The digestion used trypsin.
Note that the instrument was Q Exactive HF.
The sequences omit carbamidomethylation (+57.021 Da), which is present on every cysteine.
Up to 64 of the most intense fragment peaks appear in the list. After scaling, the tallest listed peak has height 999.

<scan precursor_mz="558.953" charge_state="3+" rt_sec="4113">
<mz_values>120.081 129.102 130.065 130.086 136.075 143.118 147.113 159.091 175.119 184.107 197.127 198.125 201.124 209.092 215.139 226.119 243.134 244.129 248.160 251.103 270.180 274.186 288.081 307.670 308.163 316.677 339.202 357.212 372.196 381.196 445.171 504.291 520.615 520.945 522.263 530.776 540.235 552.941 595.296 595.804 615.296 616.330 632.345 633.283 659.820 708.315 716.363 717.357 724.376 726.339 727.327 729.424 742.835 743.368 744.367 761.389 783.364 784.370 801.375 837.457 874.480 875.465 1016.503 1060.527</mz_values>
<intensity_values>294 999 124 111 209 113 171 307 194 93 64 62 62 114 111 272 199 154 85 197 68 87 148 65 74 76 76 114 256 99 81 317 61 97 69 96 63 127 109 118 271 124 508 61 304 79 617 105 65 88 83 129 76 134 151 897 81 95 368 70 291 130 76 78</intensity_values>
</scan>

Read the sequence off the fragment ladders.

Precursor neutral mass is 1673.837 Da (m/z 558.953, charge state 3+).

The y ladder begins at 19.018 (water plus a proton) and is read from the C-terminus:
y1 147.113: +128.095 = K
y 504.291: +357.178 = a stretch that the mass alone does not identify
y 632.345: +128.054 = Q
y 761.389: +129.044 = E
y 874.480: +113.091 = L/I
The last y ion falls 800.36 short of MH+, which corresponds to a stretch that the mass alone does not identify

Reading the b ions from the N-terminus, with a proton (1.007) as the start:
b2 244.129: +243.122 = a gap, perhaps D + K, or R + S
b3 357.212: +113.083 = L/I
b5 615.296: +258.084 = a gap consistent with E + E
b6 801.375: +186.079 = W

The steps fix [gap 243.122]L[gap 258.084]WLEQ[gap 357.178]K, where a mass stands for residues that they leave open. Leu and Ile weigh the same, so both are written L.

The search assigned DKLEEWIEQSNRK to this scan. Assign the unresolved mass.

DK weighs 243.122, for the gap of 243.122.
EE weighs 258.085, for the gap of 258.084.
SNR weighs 357.176, for the gap of 357.178.
Peptide mass: 1673.837 Da (calculated).

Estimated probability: 99%
Peak annotations:
mz,ion
129.102,y1-H2O
761.389,y6
716.363,y11(2+)
632.345,y5
801.375,b6
504.291,y4
159.091,imm(W)
659.820,y10(2+)
874.480,y7
226.119,b2-H2O
615.296,b5
372.196,y6-H2O(2+)
243.134,internal LE
147.113,y1
244.129,b2
744.367,y6-NH3
552.941,precursor-H2O(3+)
357.212,b3
215.139,internal LE-CO
130.086,y1-NH3
595.296,y9(2+)
381.196,y6(2+)
530.776,y8(2+)
445.171,internal EEW
783.364,b6-H2O
339.202,b3-H2O
316.677,y5(2+)
308.163,y5-NH3(2+)
307.670,y5-H2O(2+)